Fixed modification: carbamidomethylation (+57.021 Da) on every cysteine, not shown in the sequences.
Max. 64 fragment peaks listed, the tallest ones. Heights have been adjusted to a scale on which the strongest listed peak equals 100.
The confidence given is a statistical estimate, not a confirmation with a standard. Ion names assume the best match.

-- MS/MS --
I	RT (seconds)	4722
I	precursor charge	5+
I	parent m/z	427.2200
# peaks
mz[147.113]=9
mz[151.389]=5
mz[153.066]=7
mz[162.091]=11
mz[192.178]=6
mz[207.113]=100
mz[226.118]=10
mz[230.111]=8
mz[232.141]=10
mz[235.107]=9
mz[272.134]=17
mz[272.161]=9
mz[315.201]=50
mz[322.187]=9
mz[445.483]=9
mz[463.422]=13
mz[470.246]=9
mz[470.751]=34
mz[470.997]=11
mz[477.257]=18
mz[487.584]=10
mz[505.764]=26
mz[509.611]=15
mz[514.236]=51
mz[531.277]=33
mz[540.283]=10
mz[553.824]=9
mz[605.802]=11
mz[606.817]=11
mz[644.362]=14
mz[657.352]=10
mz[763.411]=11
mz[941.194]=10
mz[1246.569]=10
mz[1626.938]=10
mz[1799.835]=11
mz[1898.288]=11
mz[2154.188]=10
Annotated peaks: 147.113: y1+, 207.113: a2+, 235.107: b2+, 315.201: y3+, 322.187: internal-AHI, 470.246: y9++, 505.764: y10++, 531.277: y5+, 644.362: y6+, 657.352: y13-H2O++, 763.411: y15++
Best match: SFEN[+0.9840]KPPAHIAASHLSEPAK
Assignment confidence: strong, 85%
Next best: nothing close
Modified residues: deamidation on N4; Precursor mass error: -2.9 ppm; Intensity explained: 45%; Protein: Tight junction protein 1 (TJP1, Q07157); Residues: 1366-1385; Protein's organism: Homo sapiens; Order taken from the database: S1-F2, E3-K5, P6-I10, A12-H14, S16-E17, P18-A19

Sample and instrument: organism=Homo sapiens. Sample details: strain: U2OS; material: whole cell lysate; method: SILAC (light vs heavy arginine), Q Exactive Top10 DDA. Digestion protease: trypsin. Fragmentation mode: HCD.